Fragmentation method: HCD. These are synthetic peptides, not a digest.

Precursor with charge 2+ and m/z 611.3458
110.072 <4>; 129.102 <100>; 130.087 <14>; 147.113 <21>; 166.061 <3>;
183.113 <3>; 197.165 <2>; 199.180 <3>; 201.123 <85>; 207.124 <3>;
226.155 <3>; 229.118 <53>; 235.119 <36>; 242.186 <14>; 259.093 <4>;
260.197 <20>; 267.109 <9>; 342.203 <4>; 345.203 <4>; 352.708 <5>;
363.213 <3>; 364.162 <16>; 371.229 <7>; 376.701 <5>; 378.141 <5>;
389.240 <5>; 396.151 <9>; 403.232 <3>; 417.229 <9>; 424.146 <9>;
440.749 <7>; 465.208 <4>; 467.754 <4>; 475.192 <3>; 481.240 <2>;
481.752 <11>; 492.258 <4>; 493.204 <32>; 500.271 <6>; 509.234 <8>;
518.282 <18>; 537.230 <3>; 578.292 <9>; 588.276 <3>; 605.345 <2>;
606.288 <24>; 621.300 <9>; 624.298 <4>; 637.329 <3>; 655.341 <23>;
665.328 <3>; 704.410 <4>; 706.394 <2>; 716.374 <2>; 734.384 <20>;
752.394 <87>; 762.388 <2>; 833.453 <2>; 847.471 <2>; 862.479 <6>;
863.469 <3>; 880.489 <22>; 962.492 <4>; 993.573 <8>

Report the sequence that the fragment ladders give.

Given a precursor m/z of 611.3458 and a charge of 2+, the neutral mass equals 1220.677 Da.

For the y series, read from the C-terminus and start from water plus a proton (19.018):
y1 147.113: +128.095 = K
y2 260.197: +113.084 = L/I
y3 389.240: +129.043 = E
y4 518.282: +129.042 = E
y5 655.341: +137.059 = H
y6 752.394: +97.053 = P
y7 880.489: +128.095 = K
y8 993.573: +113.084 = L/I
From the end of the y ladder to the whole peptide (MH+): 228.11 = tentatively D + L/I, or E + V, or M + P, order unknown

b series read N-terminus first; origin at a proton (1.007):
b2 229.118: +228.111 = tentatively D + L/I, or E + V, or M + P, order unknown
b3 342.203: +113.085 = L/I
b 704.410: +362.207 = a stretch of undetermined residues
b 833.453: +129.043 = E
b 962.492: +129.039 = E
Delta (MH+ - H2O - last b): 241.18 = tentatively K + L/I, order unknown

These singly charged ions give only part of the sequence: <gap 228.111>LKPHEELK. Leu and Ile weigh the same, so both are written L.

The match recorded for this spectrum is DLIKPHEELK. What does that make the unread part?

- DL: calculated 228.111, observed 228.111
Calculated mass 1220.676 Da; observed 1220.677 Da.

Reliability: very high
What each peak is: y1 (147.113), y2 (260.197), y3 (389.240), y4 (518.282), y5 (655.341), y6 (752.394), y6++ (376.701), y7 (880.489), y7++ (440.749), y8 (993.573), b2 (229.118), b3 (342.203), b6 (704.410), b6++ (352.708), b7 (833.453), b7++ (417.229), b8 (962.492), b8++ (481.752), y1-H2O (129.102), y1-NH3 (130.087), y2-H2O (242.186), y3-H2O (371.229), y4-H2O (500.271), y5-H2O (637.329), y6-H2O (734.384), y7-H2O (862.479), y7-NH3 (863.469), a2 (201.123), int. PH-CO (207.124), int. KP (226.155), int. PH (235.119), int. EE (259.093), int. HE (267.109), int. KPH (363.213), int. PHE (364.162), int. HEE-H2O (378.141), int. HEE (396.151), int. KPHE (492.258), int. PHEE (493.204), int. HEEL (509.234), int. PHEEL (606.288), imm. H (110.072)